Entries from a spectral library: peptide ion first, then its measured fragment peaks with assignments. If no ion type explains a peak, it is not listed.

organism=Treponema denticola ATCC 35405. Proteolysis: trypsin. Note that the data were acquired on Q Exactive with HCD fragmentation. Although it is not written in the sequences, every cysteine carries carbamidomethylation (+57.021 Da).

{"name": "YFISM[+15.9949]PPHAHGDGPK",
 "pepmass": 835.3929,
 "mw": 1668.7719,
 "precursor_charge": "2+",
 "mz_values": [120.081,129.102,136.076,147.113,155.082,201.124,235.075,244.166,283.144,301.188,311.139,403.210,409.700,458.222,473.236,506.752,511.259,540.270,592.284,610.296,615.269,681.332,800.380,818.393,897.440,915.442,994.492,1012.497,1095.533,1182.566,1246.567],
 "intensity_values": [0.32,0.19,0.53,0.15,0.06,0.07,0.12,0.10,1.00,0.38,0.83,0.08,0.08,0.10,0.19,0.40,0.06,0.10,0.10,0.31,0.10,0.21,0.07,0.28,0.06,0.30,0.14,0.80,0.08,0.20,0.10],
 "label": ["immonium F","y1-H2O","immonium Y","y1","internal GP","internal IS","internal SM[+15.9949]","y2","a2","y3","b2","internal PPHA","y8 2+","y9 2+","y5","y10 2+","b4","internal PPHAH","y6-H2O","y6","y12-NH3 2+","y7","y8-H2O","y8","y9-H2O","y9","y10-H2O","y10","y11-CH4SO","y12-CH4SO","y12"]}
Match confidence: 0.99

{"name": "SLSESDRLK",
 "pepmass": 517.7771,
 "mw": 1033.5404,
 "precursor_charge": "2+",
 "mz_values": [129.102,130.087,147.113,173.129,189.087,201.124,217.082,260.197,270.145,288.156,365.200,399.275,416.298,417.720,531.330,600.347,618.358,729.393,730.379,747.401,775.357,816.421,817.410,834.432],
 "intensity_values": [0.27,0.08,0.10,1.00,0.06,0.16,0.05,0.02,0.03,0.02,0.02,0.01,0.09,0.04,0.03,0.02,0.17,0.03,0.02,0.09,0.02,0.06,0.05,0.46],
 "label": ["y1-H2O","y1-NH3","y1","a2","internal SE-CO","b2","internal SE","y2","b3-H2O","b3","y6-H2O 2+","y3-NH3","y3","y7 2+","y4","y5-H2O","y5","y6-H2O","y6-NH3","y6","b7","y7-H2O","y7-NH3","y7"]}
Match confidence: 0.99

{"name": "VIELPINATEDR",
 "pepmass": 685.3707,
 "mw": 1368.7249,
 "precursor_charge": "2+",
 "mz_values": [158.092,175.119,183.149,185.165,211.144,213.160,215.139,228.134,243.134,290.146,314.210,325.187,342.203,356.220,396.225,458.232,520.239,591.273,688.291,705.317,818.402,897.443,898.427,915.454,1028.536,1139.571,1157.580],
 "intensity_values": [0.06,0.39,0.18,1.00,0.09,0.74,0.12,0.04,0.17,0.10,0.03,0.10,0.37,0.04,0.04,0.07,0.06,0.08,0.07,0.23,0.12,0.03,0.07,1.00,0.13,0.06,0.25],
 "label": ["y1-NH3","y1","internal LP-CO","a2","internal LP","b2","internal IE-CO","internal IN","internal IE","y2","a3","internal PIN","b3","internal IEL","internal PINA","y8 2+","y4","y5","y6-NH3","y6","y7","y8-H2O","y8-NH3","y8","y9","y10-H2O","y10"]}
Match confidence: 0.99